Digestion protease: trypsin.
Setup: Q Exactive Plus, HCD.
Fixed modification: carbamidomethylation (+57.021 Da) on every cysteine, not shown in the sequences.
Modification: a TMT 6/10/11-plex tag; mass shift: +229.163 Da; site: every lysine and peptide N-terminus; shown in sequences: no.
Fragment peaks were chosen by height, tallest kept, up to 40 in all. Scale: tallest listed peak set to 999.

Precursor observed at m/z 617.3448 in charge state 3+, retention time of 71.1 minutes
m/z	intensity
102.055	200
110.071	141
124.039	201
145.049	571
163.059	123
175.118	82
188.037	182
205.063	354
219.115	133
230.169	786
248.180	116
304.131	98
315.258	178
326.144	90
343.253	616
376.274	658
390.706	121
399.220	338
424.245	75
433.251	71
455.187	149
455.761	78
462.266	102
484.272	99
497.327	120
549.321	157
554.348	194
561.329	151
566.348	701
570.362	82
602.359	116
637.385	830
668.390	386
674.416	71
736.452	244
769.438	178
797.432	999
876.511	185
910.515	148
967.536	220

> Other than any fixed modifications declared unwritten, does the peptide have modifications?
Yes. Modification(s): oxidation on M9 and oxidation to kynurenine on W12.

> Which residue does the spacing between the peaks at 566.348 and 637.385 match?
The interval measures 71.037 and matches alanine (A), residue mass 71.037.

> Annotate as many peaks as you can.
102.055 (imm. E), 205.063 (internal GM(+15.99)), 230.169 (tag ion), 304.131 (internal GM(+15.99)V), 315.258 (a1), 326.144 (internal PGGN), 343.253 (b1), 376.274 (y1), 455.187 (internal PGGNE), 497.327 (b3), 549.321 (y2-17), 554.348 (b4), 566.348 (y2), 637.385 (y3), 668.390 (b5), 736.452 (y4), 769.438 (a6), 797.432 (b6), 876.511 (y6-64), 910.515 (b7), 967.536 (b8)

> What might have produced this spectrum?
1. LPGGNEIGM(+15.99)VAW(+3.99)K [fairly high]